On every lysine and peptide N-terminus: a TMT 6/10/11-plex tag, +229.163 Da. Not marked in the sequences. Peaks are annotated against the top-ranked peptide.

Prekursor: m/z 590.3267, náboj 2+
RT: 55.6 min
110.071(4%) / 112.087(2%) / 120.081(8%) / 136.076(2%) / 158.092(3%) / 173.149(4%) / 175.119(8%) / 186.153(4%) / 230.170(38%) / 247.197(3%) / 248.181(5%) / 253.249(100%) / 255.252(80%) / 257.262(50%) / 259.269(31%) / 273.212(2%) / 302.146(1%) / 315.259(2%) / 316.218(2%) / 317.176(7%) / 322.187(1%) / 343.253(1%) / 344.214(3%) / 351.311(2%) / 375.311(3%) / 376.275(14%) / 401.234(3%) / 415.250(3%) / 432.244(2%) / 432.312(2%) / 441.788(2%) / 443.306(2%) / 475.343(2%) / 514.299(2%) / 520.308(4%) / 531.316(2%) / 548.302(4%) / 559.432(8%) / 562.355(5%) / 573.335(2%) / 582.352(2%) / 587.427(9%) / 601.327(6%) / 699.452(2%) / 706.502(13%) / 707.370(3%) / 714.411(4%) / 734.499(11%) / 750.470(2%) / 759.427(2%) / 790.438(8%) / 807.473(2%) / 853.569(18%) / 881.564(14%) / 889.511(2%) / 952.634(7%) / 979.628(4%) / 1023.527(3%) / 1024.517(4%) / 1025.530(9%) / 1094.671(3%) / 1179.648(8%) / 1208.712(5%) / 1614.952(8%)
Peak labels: y1+ (175.119); b3+ (415.250); b4+ (601.327); b5+ (714.411); y1-NH3+ (158.092); y3-NH3+ (302.146); a4+ (573.335); parent+ (1179.648); imm. R-NH3 (112.087); imm. F (120.081); whole tag (230.170)
Shortlist: {"GAGWLFGSR": "90%"}
Intensity explained: 15%
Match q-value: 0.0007
Source protein: Phytochrome-associated serine/threonine-protein phosphatase (FYPP, Q8LSN3)
Protein positions: 208-216
Measured neutral mass: 1178.639 Da

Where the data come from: Sample source (organism): Lathyrus oleraceus subsp. oleraceus. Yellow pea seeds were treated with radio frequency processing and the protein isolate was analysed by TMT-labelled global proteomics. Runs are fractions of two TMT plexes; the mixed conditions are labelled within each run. The sample: material: seed protein isolate. The peptides come from proteins digested with trypsin. What were the spectra measured on? Q Exactive.